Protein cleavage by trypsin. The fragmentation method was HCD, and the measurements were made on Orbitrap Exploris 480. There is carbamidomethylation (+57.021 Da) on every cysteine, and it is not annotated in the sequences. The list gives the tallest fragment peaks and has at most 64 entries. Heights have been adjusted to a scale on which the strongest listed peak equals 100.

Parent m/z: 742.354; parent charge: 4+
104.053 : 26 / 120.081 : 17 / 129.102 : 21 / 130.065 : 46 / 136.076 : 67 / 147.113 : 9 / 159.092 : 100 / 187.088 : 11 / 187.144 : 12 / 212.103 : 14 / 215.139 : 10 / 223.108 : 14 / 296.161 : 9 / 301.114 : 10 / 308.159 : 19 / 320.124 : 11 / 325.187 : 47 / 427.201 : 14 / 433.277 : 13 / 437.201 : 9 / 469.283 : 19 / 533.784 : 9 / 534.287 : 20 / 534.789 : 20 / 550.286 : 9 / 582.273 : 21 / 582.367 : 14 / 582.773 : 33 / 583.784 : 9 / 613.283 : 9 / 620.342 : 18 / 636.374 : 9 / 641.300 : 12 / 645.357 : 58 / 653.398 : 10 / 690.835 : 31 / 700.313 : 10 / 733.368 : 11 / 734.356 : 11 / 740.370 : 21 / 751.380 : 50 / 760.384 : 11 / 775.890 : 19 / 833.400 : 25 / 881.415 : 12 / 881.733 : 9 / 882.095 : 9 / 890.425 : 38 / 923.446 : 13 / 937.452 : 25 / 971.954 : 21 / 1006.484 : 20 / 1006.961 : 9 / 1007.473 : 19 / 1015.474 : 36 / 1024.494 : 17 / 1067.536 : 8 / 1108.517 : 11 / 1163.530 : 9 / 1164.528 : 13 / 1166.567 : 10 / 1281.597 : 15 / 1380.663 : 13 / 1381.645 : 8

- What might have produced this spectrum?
  NPIPPTMWSYNDAVVDDKYDPDASKK (fairly high, 95%)

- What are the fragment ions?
  104.053 immonium M
129.102 y1-H2O
136.076 immonium Y
147.113 y1
159.092 immonium W
212.103 b2
296.161 internal PPT
301.114 internal NDA
308.159 b3-NH3
325.187 b3
427.201 internal PPTM
433.277 y4
583.784 y10^2
613.283 internal PPTMW
620.342 b6
641.300 y11^2
645.357 y6
690.835 y12^2
700.313 internal PPTMWS
733.368 b7-H2O
734.356 b7-NH3
740.370 y13^2
751.380 b7
760.384 y7
775.890 y14^2
833.400 y15^2
881.415 y23^3
890.425 y16^2
923.446 y8
937.452 b8
971.954 y17^2
1006.484 b9-H2O
1006.961 y18-NH3^2
1007.473 b9-NH3
1015.474 y18^2
1024.494 b9
1108.517 y19^2
1166.567 y10
1281.597 y11
1380.663 y12